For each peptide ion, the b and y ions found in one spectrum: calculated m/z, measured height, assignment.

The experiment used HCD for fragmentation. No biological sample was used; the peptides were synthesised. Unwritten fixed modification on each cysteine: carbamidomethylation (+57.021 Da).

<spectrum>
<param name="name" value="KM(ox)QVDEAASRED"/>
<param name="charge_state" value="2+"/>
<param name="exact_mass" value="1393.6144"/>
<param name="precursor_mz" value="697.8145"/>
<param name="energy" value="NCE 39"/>
<mz>134.045 263.087 276.138 404.196 419.188 506.221 577.258 618.292 648.295 747.334 777.337 892.364 991.433 1119.491 1266.527</mz>
<intensity>3 3 14 3 9 20 29 3 71 3 99 100 61 52 5</intensity>
<annotation>"y1" "y2" "b2" "b3" "y3" "y4" "y5" "b5" "y6" "b6" "y7" "y8" "y9" "y10" "y11"</annotation>
</spectrum>

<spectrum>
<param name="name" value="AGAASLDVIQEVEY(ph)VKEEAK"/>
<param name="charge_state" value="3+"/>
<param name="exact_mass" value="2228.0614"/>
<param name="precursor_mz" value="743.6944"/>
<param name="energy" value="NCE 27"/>
<mz>129.066 147.113 200.103 218.150 271.140 347.193 358.172 471.256 473.718 476.235 538.239 586.283 587.773 604.330 652.294 685.352 703.398 716.324 772.866 798.436 822.400 879.914 926.494 936.456 946.428 979.972 1015.490 1051.009 1055.537 1075.471 1079.519 1174.539 1303.582 1431.640</mz>
<intensity>11 3 34 6 16 3 8 4 2 3 1 3 4 4 4 5 4 10 28 2 16 63 2 49 6 100 39 8 2 11 6 7 5 3</intensity>
<annotation>"b2" "y1" "b3" "y2" "b4" "y3" "b5" "b6" "y7++" "y4" "y8++" "b7" "y9++" "y5" "y10++" "b8" "y6" "y11++" "y12++" "b9" "y13++" "y14++" "b10" "y15++" "y7" "y16++" "y17++" "y18++" "b11" "y8" "y19++" "y9" "y10" "y11"</annotation>
</spectrum>

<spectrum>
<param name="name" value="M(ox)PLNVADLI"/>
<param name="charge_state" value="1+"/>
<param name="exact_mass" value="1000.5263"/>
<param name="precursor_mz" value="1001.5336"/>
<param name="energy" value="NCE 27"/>
<mz>245.095 245.186 358.180 431.250 472.222 571.291 642.328 644.361 757.355 854.498 870.439</mz>
<intensity>21 4 39 5 56 100 44 13 56 7 49</intensity>
<annotation>"b2" "y2" "b3" "y4" "b4" "b5" "b6" "y6" "b7" "y8" "b8"</annotation>
</spectrum>

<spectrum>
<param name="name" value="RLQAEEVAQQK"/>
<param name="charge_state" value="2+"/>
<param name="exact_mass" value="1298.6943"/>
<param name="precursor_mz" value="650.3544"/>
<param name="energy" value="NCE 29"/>
<mz>147.113 270.192 275.171 299.669 364.190 398.251 403.230 413.725 449.243 469.288 474.267 513.272 573.336 577.302 598.331 702.378 727.373 826.442 831.421 897.479 902.458 1025.537 1030.516 1143.600 1153.596</mz>
<intensity>38 4 52 1 7 8 15 24 27 6 33 6 17 11 19 8 58 73 2 85 3 100 2 3 37</intensity>
<annotation>"y1" "b2" "y2" "b5++" "b6++" "b3" "y3" "b7++" "b8++" "b4" "y4" "b9++" "y5" "b10++" "b5" "y6" "b6" "b7" "y7" "b8" "y8" "b9" "y9" "y10" "b10"</annotation>
</spectrum>

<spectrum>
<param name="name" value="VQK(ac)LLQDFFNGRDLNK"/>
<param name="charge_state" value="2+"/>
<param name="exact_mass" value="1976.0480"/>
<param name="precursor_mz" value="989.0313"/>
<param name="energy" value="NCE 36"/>
<mz>147.113 228.134 261.156 398.240 489.267 511.324 702.389 816.432 963.501 1110.569 1225.596 1353.655 1466.739 1579.823</mz>
<intensity>5 27 5 100 5 6 16 12 14 48 37 28 36 22</intensity>
<annotation>"y1" "b2" "y2" "b3" "y4" "b4" "y6" "y7" "y8" "y9" "y10" "y11" "y12" "y13"</annotation>
</spectrum>

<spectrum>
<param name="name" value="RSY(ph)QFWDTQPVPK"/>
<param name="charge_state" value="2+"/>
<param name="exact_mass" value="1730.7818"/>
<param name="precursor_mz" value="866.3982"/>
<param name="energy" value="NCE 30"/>
<mz>147.113 244.166 440.287 474.692 582.729 615.229 646.758 669.393 695.285 744.832 762.297 784.420 948.376 1063.403 1164.451 1292.510 1488.656</mz>
<intensity>10 100 18 4 11 4 1 9 4 2 16 1 11 28 5 18 27</intensity>
<annotation>"y1" "y2" "y4" "b6++" "b8++" "b4" "b9++" "y6" "b10++" "y11++" "b5" "y7" "b6" "b7" "b8" "b9" "y11"</annotation>
</spectrum>

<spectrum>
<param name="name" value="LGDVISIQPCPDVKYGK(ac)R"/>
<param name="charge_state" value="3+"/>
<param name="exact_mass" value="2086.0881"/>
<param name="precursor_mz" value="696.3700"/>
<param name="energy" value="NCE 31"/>
<mz>171.113 175.119 286.140 385.208 396.740 402.246 498.292 502.780 565.309 582.795 585.324 631.322 693.404 695.351 751.893 792.473 795.409 843.432 851.951 901.485 907.500 987.509 1004.552 1164.583 1261.636 1389.694</mz>
<intensity>7 4 87 33 3 8 6 17 17 13 3 83 14 7 5 22 31 3 18 1 4 7 60 9 100 4</intensity>
<annotation>"b2" "y1" "b3" "b4" "y6++" "y3" "b5" "y8++" "y4" "y9++" "b6" "y10++" "y5" "y11++" "y12++" "y6" "y13++" "b15++" "y14++" "y15++" "y7" "y17++" "y8" "y9" "y10" "y11"</annotation>
</spectrum>

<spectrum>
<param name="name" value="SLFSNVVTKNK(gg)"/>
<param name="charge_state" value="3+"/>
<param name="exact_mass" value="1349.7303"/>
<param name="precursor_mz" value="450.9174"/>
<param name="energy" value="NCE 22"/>
<mz>201.123 261.156 302.674 348.192 352.208 401.743 458.764 502.280 503.294 549.267 575.814 604.341 648.335 703.410 802.478 916.521 1003.553</mz>
<intensity>32 10 7 4 9 1 6 12 12 11 86 100 29 43 6 5 2</intensity>
<annotation>"b2" "y1" "y4++" "b3" "y5++" "y6++" "y7++" "y8++" "y3" "b5" "y9++" "y4" "b6" "y5" "y6" "y7" "y8"</annotation>
</spectrum>

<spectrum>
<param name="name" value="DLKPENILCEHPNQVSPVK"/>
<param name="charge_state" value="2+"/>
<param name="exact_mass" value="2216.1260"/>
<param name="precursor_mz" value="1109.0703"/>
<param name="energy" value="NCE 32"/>
<mz>147.113 229.118 246.181 343.234 357.213 430.266 529.334 583.309 657.393 771.436 810.436 844.907 868.489 923.520 930.967 937.957 986.483 995.015 1005.548 1051.557 1134.590 1294.621 1349.652 1407.705 1520.789 1634.832 1860.927 1874.906</mz>
<intensity>15 6 9 53 6 55 6 15 9 6 15 6 96 9 100 6 11 21 28 19 15 36 21 34 11 9 40 6</intensity>
<annotation>"y1" "b2" "y2" "y3" "b3" "y4" "y5" "b5" "y6" "y7" "b7" "b14++" "y8" "b8" "y16++" "b16++" "b17++" "y17++" "y9" "y18++" "y10" "y11" "b11" "y12" "y13" "y14" "y16" "b16"</annotation>
</spectrum>

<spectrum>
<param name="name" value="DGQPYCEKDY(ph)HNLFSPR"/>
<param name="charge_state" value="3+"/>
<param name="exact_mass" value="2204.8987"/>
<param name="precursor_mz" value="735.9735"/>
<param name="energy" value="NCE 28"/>
<mz>173.056 175.119 272.172 301.114 359.204 435.733 506.272 557.247 619.356 678.808 733.399 737.261 743.330 794.282 823.345 870.458 904.877 953.403 1093.426 1113.488 1228.515</mz>
<intensity>7 1 3 9 3 2 8 10 5 3 9 2 2 4 11 1 14 100 3 2 2</intensity>
<annotation>"b2" "y1" "y2" "b3" "y3" "y7++" "y4" "y8++" "y5" "y10++" "y6" "b11++" "y11++" "b12++" "y12++" "y7" "y13++" "y14++" "b9" "y8" "y9"</annotation>
</spectrum>

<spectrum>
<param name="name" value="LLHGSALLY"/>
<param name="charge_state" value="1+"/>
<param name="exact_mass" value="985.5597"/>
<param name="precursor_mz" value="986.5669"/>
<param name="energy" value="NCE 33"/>
<mz>227.175 364.234 421.256 508.288 579.325 692.409 760.399 805.493</mz>
<intensity>3 55 14 20 100 85 23 31</intensity>
<annotation>"b2" "b3" "b4" "b5" "b6" "b7" "y7" "b8"</annotation>
</spectrum>

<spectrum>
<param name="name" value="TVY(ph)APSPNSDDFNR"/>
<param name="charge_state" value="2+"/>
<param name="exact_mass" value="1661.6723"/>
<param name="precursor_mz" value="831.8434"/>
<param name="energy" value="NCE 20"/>
<mz>175.119 201.123 289.162 436.230 444.153 515.190 551.257 574.752 610.271 612.243 666.284 699.275 731.785 753.316 781.320 910.371 964.412 997.403 1051.444 1112.430 1148.497 1219.534 1227.457 1374.525 1462.563 1488.568</mz>
<intensity>4 15 1 4 43 87 4 21 9 5 1 23 89 3 3 3 46 1 8 2 100 34 3 1 19 1</intensity>
<annotation>"y1" "b2" "y2" "y3" "b3" "b4" "y4" "y10++" "y11++" "b5" "y5" "b6" "y12++" "y6" "y13++" "b8" "y8" "b9" "y9" "b10" "y10" "y11" "b11" "b12" "y12" "b13"</annotation>
</spectrum>

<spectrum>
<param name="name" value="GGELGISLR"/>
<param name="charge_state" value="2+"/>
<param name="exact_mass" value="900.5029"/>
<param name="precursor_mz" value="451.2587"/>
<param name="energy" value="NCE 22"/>
<mz>115.050 175.119 244.093 288.203 329.716 357.177 375.235 394.237 414.198 488.319 527.282 545.341 658.425 787.467</mz>
<intensity>11 2 38 3 4 16 28 2 7 16 5 100 27 1</intensity>
<annotation>"b2" "y1" "b3" "y2" "y6++" "b4" "y3" "y7++" "b5" "y4" "b6" "y5" "y6" "y7"</annotation>
</spectrum>

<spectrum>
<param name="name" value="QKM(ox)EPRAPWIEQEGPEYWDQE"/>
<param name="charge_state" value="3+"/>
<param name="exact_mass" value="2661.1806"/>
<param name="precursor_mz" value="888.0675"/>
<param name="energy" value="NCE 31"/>
<mz>148.060 257.161 276.119 391.146 570.785 577.225 627.327 691.848 755.877 820.398 848.909 857.430 961.957 1043.489 1130.003 1194.042 1382.688</mz>
<intensity>100 11 85 55 19 26 26 55 17 42 30 26 85 68 28 30 26</intensity>
<annotation>"y1" "b2" "y2" "y3" "b9++" "y4" "b10++" "b11++" "b12++" "b13++" "b14++" "b7" "b16++" "b17++" "y18++" "b19++" "b11"</annotation>
</spectrum>